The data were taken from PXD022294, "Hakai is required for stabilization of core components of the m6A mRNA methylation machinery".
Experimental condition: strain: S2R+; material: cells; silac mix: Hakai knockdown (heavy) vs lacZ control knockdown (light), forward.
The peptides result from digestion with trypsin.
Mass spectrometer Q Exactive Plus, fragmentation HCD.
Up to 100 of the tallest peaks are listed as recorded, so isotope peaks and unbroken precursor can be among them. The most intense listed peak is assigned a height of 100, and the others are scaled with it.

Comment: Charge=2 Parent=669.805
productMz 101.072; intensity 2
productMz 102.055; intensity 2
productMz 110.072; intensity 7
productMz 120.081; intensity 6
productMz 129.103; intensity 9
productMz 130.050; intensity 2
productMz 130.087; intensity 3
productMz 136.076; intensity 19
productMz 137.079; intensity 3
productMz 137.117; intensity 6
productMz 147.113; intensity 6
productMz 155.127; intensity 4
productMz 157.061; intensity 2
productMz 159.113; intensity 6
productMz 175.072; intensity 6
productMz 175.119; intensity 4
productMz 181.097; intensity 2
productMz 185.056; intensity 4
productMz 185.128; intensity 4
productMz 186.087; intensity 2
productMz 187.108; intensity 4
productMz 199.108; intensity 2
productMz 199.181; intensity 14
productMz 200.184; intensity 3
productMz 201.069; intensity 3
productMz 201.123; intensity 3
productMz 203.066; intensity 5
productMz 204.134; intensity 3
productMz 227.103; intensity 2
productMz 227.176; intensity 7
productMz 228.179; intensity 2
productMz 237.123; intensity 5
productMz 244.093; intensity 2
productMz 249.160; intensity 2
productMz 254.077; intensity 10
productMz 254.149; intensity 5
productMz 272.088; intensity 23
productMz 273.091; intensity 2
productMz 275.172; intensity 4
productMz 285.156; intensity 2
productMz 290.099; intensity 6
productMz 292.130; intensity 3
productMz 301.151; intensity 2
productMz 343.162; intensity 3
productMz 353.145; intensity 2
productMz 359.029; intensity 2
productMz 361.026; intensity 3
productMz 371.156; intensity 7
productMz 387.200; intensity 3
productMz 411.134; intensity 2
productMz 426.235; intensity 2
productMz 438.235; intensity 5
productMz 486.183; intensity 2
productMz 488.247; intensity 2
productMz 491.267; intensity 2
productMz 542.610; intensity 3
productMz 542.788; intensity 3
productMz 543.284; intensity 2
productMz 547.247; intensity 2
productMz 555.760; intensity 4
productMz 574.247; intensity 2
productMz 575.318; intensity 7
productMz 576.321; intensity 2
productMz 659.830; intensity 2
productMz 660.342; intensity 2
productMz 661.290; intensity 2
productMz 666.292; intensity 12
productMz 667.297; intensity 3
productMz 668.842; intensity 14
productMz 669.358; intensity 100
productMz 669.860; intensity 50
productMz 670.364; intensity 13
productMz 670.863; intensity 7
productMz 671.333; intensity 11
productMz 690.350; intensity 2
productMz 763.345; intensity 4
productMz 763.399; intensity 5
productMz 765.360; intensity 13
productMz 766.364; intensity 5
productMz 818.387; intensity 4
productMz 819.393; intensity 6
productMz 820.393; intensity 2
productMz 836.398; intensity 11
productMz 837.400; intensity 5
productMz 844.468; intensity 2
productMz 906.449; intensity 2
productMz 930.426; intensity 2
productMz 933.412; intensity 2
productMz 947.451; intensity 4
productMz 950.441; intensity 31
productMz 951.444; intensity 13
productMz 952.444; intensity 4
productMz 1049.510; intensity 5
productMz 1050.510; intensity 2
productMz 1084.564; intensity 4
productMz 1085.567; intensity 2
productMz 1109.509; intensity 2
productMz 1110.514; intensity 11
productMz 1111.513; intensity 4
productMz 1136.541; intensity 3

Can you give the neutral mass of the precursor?
Subtract 1.00728 from the m/z and multiply the result by 2: 1337.595 Da.

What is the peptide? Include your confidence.
DSSVNAVC(nem)YGAK, 0.99

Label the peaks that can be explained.
y8 (950.441) | b3-H2O (272.088) | Y immonium (136.076) | y6 (765.360) | y8 M+1 (951.444) | y5 (666.292) | y7 (836.398) | y1-H2O (129.103) | b4-H2O (371.156) | int(SV-CO) (159.113) | y1 (147.113) | b3 (290.099) | a2 (175.072) | y9 (1049.510) | b2 (203.066) | y4 (438.235) | y6 M+1 (766.364) | y7 M+1 (837.400) | y8 M+2 (952.444) | y3 (275.172) | b2-H2O (185.056) | int(SV) (187.108) | y5 M+1 (667.297) | y1-NH3 (130.087) | y2-NH3 (201.123) | y10 (1136.541) | Y immonium M+1 (137.079) | int(YGA) (292.130) | y9 M+1 (1050.510) | y8-NH3 (933.412) | b3-H2O M+1 (273.091) | b6 (574.247) | int(VNA) (285.156) | int(NA) (186.087) | int(SVN) (301.151) | b5-NH3 (486.183) | precursor-NH3²⁺ (661.290)

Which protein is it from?
H/ACA ribonucleoprotein complex subunit 4 (Nop60B, O44081), residues 301 to 312 (other genes whose proteins hold it: 1).